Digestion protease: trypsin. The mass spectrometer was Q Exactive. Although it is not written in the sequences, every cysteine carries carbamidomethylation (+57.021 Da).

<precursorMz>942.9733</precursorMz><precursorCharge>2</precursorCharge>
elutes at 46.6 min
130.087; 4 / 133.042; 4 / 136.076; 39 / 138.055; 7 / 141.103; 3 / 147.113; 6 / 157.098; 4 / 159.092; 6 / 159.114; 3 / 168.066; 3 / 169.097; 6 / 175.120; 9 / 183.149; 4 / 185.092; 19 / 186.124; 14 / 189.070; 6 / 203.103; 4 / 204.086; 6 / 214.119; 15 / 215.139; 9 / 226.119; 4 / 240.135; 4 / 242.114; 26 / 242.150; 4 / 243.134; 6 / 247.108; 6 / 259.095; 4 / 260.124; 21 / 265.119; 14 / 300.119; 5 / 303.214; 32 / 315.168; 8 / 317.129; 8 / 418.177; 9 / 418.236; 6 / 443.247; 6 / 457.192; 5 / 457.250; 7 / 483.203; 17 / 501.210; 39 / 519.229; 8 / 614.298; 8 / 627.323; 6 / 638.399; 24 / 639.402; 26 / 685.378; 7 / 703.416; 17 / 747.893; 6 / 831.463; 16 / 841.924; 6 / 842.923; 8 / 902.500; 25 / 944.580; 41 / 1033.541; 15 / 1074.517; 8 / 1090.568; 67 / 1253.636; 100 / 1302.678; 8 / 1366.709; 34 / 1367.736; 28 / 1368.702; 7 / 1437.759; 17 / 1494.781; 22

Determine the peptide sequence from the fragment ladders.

The precursor has m/z 942.9733 and charge 2+, which gives a neutral mass of 1883.932 Da.

y series (read from the C-terminus; start 19.018, water plus a proton):
y1 147.113: +128.095 = K
y2 303.214: +156.101 = R
y3 418.236: +115.022 = D
y? 703.416: +285.180 = a gap, not read here
y? 831.463: +128.047 = Q
y? 902.500: +71.037 = A
y? 1033.541: +131.041 = M
y? 1090.568: +57.027 = G
y? 1253.636: +163.068 = Y
y? 1366.709: +113.073 = L/I
y? 1437.759: +71.050 = A
y? 1494.781: +57.022 = G
From the last y ion to the intact peptide (MH+): 390.16 = a gap, not read here

b series from the N-terminal end, starting value H+ (1.007):
b2 203.103: +202.096 = a gap, perhaps A + M, or T + T
b3 260.124: +57.021 = G
b? 519.229: +259.105 = a gap, perhaps C(+57.02) + V, or M + Q

Joining the ladders at b 260.124 and y 1494.781: 131.04 = M

From these steps alone: [gap 202.096]GMGALYGMAQ[gap 285.180]DRK. Each L may be isoleucine.

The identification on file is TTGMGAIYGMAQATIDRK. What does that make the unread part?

Gap 202.096 -> TT (202.095)
Gap 285.180 -> ATI (285.169)
Whole peptide: calculated 1883.923 Da, measured 1883.932.

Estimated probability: 99%
Fragment annotation: 147.113: y1+; 303.214: y2+; 418.236: y3+; 703.416: y6+; 831.463: y7+; 902.500: y8+; 1033.541: y9+; 1090.568: y10+; 1253.636: y11+; 627.323: y11++; 1366.709: y12+; 1437.759: y13+; 1494.781: y14+; 747.893: y14++; 841.924: y16++; 203.103: b2+; 260.124: b3+; 519.229: b6+; 130.087: y1-NH3+; 185.092: b2-H2O+; 242.114: b3-H2O+; 501.210: b6-H2O+; 614.298: b7-H2O+; 189.070: int GM; 215.139: int TI; 242.150: int GAI; 317.129: int GMGA; 136.076: imm. Y